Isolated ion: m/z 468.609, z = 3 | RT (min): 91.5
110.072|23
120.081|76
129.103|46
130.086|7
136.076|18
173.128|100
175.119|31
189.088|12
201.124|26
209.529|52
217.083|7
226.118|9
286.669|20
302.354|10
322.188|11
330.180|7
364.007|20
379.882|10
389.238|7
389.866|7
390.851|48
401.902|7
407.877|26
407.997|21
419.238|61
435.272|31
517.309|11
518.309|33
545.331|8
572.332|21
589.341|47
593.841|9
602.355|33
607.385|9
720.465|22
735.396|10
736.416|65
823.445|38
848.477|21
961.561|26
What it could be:
* SLNKLLYHLFR, probability 99%
Elemental formula: C67H106N18O15 | Monoisotopic mass: 1402.8085 Da | Matched intensity: 44% | Cleavages seen: 9 of 10 | Source protein: E3 ubiquitin-protein ligase listerin (LTN1, O94822) | Species: Homo sapiens | Neutral mass: 1402.805 Da | Order not fixed by the main ion series: S1-L2
Fragment ions: 110.072 H immonium, 120.081 F immonium, 136.076 Y immonium, 173.128 a2, 175.119 y1, 201.124 b2, 286.669 y4^2, 322.188 y2, 435.272 y3, 545.331 y8^2, 572.332 y4, 593.841 y9-NH3^2, 602.355 y9^2, 735.396 y5, 848.477 y6, 961.561 y7

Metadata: Source organism: Homo sapiens. Sample conditions: material: cultured breast cancer cells; fraction: 01. The proteins had been digested by trypsin. Fragmented using HCD.